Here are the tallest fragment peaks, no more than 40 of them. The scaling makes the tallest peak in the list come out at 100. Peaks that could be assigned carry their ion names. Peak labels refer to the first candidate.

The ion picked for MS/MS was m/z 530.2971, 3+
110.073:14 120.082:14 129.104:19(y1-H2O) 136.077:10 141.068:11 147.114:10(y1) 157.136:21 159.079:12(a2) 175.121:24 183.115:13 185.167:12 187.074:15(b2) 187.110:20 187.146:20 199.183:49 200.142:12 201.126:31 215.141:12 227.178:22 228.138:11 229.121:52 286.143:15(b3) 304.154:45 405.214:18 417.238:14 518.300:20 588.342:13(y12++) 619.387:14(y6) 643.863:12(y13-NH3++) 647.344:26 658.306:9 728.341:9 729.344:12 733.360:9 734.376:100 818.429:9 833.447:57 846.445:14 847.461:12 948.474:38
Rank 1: ADVQGSVEALSGSLKK (highly likely, 90%)
Calculated monoisotopic mass: 1587.8468 Da
Precursor mass error: +14.3 ppm
Bond coverage: 5 of 15
Observed mass: 1587.869 Da
Order taken from the database: A1-D2, G5-L10, S11-K15
Likely also present: LDVSELTER/2 at m/z 531.29, with y1 = 175.121, b2 = 229.121, y3 = 405.214, y4 = 518.300, y5 = 647.344, y6 = 734.376, y7 = 833.447, y8 = 948.474

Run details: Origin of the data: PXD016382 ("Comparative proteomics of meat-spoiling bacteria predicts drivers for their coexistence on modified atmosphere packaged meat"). Experimental condition: material: bacterial cells; medium: meat simulation medium; time: exponential growth phase. Proteins were cut into peptides with trypsin. Recorded with HCD fragmentation (instrument: Q Exactive HF-X).